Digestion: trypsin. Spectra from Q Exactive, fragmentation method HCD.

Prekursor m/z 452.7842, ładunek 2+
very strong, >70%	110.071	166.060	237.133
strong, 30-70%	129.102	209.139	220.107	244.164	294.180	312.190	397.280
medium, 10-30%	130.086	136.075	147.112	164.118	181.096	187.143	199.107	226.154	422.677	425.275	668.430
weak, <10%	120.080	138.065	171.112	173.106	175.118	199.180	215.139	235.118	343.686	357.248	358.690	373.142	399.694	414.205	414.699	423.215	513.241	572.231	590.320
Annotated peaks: y1 +K at 147.112, y2 +P at 244.164, y3 +I at 357.248, y6 +PTL at 668.430, b2 +VH at 237.133, y1-H2O at 129.102, y1-NH3 at 130.086, y2-H2O at 226.154, a2 at 209.139, int. PTL-H2O at 294.180, int. PTL at 312.190, int. PTLI at 425.275, imm H at 110.071
Candidate: VHPTLIPK
Confidence: 0.95
Mods: none | Elemental formula: C43H73N11O10 | Monoisotopic mass: 903.5542 Da | Precursor mass error: -0.4 ppm | Matched intensity: 56% | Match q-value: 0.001 | Residues whose order the peaks leave open: V1-H2, P3-L5